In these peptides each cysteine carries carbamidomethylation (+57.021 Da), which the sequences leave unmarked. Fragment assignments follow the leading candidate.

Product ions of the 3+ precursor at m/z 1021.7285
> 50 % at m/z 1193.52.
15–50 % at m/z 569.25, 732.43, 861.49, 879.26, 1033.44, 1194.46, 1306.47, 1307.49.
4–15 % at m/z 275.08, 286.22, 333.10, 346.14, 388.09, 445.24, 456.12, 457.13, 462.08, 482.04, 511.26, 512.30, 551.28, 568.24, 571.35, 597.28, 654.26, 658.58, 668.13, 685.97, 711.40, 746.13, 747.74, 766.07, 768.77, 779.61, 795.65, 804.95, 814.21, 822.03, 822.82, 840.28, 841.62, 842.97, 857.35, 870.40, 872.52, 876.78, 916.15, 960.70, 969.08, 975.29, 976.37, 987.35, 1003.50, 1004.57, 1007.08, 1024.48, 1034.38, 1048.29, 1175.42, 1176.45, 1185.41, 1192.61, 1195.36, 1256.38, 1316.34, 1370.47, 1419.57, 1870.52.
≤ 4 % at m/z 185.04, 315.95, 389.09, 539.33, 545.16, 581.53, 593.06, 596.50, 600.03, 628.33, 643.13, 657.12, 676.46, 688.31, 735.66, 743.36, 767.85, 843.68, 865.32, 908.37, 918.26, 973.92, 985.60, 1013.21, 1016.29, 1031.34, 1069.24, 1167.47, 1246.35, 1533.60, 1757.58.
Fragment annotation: 185.04 [y1], 286.22 [y2], 512.30 [y4], 551.28 [y5-18], 569.25 [y5], 597.28 [b5], 654.26 [b6], 685.97 [b13^2], 711.40 [b7], 732.43 [y6], 814.21 [b15-18^2 or b15-17^2], 822.82 [b15^2], 840.28 [b8], 861.49 [y7], 870.40 [b16-18^2], 879.26 [b16^2], 976.37 [y8], 1033.44 [y9], 1034.38 [y9 M+1], 1167.47 [b11-18], 1175.42 [y10-18], 1176.45 [y10-17], 1185.41 [b11], 1193.52 [y10], 1194.46 [y10 M+1], 1256.38 [b12], 1306.47 [y11], 1307.49 [y11 M+1], 1370.47 [b13], 1419.57 [y12], 1533.60 [y13], 1757.58 [b16]
ID: DK(+8.01)DDDGGEDDDANCNLICGDEYGPETR(+10.01) (confidence 0.99)
Modifications: a heavy SILAC label on K2 and a heavy SILAC label on R27
Molecular formula: C106[13C]12H177N29[15N]6O56S2
Error: -3.5 ppm
Intensity explained: 61%
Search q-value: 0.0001
Protein match: ATP-dependent RNA helicase A (DHX9, Q08211)
Residues: 595-621
Taxon: Homo sapiens

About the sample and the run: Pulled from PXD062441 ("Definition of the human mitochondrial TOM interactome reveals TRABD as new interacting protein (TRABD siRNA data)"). The sample comes from Homo sapiens. The sample: strain: HEK293 Flp-In T-REx; material: whole cell lysate; medium: SILAC DMEM high glucose with 10% dialyzed FBS; time: 72 h after siRNA transfection; silac mix: TRABD siRNA versus non-targeting siRNA. Digestion was done with trypsin. MS2 spectra: HCD, acquired on Orbitrap Ascend. The fragment scans are low resolution (about ±0.5 m/z).